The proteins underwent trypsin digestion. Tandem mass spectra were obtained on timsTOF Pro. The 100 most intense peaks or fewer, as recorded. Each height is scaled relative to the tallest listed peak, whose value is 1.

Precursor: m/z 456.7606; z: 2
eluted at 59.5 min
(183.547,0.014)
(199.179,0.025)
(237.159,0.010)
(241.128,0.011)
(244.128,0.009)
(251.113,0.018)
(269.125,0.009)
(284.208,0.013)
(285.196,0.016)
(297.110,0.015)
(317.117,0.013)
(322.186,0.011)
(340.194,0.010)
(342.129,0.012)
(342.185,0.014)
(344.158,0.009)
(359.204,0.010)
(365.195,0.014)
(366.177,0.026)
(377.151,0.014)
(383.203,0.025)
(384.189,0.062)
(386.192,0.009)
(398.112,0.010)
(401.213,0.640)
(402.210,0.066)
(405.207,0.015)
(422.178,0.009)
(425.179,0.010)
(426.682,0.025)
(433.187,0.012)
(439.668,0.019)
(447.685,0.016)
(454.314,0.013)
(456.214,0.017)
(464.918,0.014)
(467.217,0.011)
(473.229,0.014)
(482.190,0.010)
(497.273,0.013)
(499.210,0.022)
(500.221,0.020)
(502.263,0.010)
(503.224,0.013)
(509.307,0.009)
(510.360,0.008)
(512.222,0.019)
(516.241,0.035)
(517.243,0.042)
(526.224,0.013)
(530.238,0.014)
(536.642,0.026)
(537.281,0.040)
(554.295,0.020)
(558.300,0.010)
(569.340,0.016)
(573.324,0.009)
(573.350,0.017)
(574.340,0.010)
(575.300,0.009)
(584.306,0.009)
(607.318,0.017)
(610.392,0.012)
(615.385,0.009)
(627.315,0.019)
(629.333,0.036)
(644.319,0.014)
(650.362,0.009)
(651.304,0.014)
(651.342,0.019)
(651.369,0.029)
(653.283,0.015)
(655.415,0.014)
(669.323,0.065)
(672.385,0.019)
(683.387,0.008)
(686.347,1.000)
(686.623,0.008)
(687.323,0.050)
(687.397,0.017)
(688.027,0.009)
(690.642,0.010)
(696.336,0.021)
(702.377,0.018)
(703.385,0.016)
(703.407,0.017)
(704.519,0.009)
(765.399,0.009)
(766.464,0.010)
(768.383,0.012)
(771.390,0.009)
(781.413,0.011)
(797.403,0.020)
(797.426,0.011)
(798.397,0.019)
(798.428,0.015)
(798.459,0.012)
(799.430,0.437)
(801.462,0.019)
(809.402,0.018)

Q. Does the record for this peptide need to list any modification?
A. No modifications to list.

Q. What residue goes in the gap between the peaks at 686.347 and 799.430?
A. It works out to 113.083, which fits leucine or isoleucine (L/I) (residue mass 113.084).

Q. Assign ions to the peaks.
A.
y(3): 401.213
y(4): 516.241
y(6): 686.347
y(7): 799.430
y(3)-H2O: 383.203
y(3)-NH3: 384.189
y(4)-NH3: 499.210
y(6)-NH3: 669.323
y(7)-H2O: 781.413
a(2): 199.179
internal-DPE: 342.129

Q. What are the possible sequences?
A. ILGLDPER (high)

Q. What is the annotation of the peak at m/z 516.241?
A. Identity of m/z 516.241: y(4) - the last 4 residues (DPER), charge 1+.

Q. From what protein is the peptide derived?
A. Acetyl-CoA acetyltransferase (erg10, Q9UQW6), residues 332 to 339.